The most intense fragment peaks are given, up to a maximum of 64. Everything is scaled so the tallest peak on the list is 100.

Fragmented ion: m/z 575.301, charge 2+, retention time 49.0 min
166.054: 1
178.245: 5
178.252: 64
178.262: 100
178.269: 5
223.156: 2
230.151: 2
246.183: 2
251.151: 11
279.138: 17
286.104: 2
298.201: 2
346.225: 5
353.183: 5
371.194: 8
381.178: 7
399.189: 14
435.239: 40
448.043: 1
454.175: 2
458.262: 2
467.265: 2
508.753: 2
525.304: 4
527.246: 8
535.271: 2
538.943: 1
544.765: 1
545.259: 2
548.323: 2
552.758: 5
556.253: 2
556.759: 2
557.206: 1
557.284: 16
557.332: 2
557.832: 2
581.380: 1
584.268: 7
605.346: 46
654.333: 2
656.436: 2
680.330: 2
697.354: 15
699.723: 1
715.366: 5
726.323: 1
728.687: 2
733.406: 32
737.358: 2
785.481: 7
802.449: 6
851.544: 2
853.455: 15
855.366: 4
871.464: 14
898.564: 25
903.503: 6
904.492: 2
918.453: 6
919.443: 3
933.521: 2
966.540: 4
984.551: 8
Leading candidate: ESSIQGLRIM[+15.9949] [99%]
Modifications: oxidation on M10
Molecular formula: C47H84N14O17S
Bond coverage: 7 of 9
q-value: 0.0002
Taxon: Homo sapiens
Observed mass: 1148.587 Da
Residues whose order the peaks leave open: E1-S2, S3-I4
Assigned peaks:
166.054: 1 [y1]
178.245: 5 [unknown]
178.252: 64 [unknown]
178.262: 100 [unknown]
178.269: 5 [unknown]
223.156: 2 [unknown]
230.151: 2 [unknown]
246.183: 2 [unknown]
251.151: 11 [unknown]
279.138: 17 [y2]
286.104: 2 [b3-H2O]
298.201: 2 [unknown]
346.225: 5 [unknown]
353.183: 5 [unknown]
371.194: 8 [unknown]
381.178: 7 [unknown]
399.189: 14 [b4-H2O]
435.239: 40 [y3]
448.043: 1 [unknown]
454.175: 2 [unknown]
458.262: 2 [y8-H2O^2]
467.265: 2 [y8^2]
508.753: 2 [unknown]
525.304: 4 [unknown]
527.246: 8 [b5-H2O]
535.271: 2 [unknown]
538.943: 1 [unknown]
544.765: 1 [unknown]
545.259: 2 [b5]
548.323: 2 [y4]
552.758: 5 [unknown]
556.253: 2 [unknown]
556.759: 2 [unknown]
557.206: 1 [unknown]
557.284: 16 [unknown]
557.332: 2 [unknown]
557.832: 2 [unknown]
581.380: 1 [unknown]
584.268: 7 [b6-H2O]
605.346: 46 [y5]
654.333: 2 [unknown]
656.436: 2 [unknown]
680.330: 2 [unknown]
697.354: 15 [b7-H2O]
699.723: 1 [unknown]
715.366: 5 [b7]
726.323: 1 [unknown]
728.687: 2 [unknown]
733.406: 32 [y6]
737.358: 2 [unknown]
785.481: 7 [unknown]
802.449: 6 [unknown]
851.544: 2 [unknown]
853.455: 15 [b8-H2O]
855.366: 4 [unknown]
871.464: 14 [b8]
898.564: 25 [unknown]
903.503: 6 [unknown]
904.492: 2 [unknown]
918.453: 6 [unknown]
919.443: 3 [unknown]
933.521: 2 [y8]
966.540: 4 [b9-H2O]
984.551: 8 [b9]

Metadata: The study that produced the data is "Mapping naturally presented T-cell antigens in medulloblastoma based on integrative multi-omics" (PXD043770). The sample analysed here came from Homo sapiens. Sample conditions: material: brain tumor tissue; clinical group: medulloblastoma; extract: HLA class I immunoprecipitation (W6/32). Enzyme: none (no digestion step). Recorded with CID fragmentation (instrument: Orbitrap Fusion Lumos).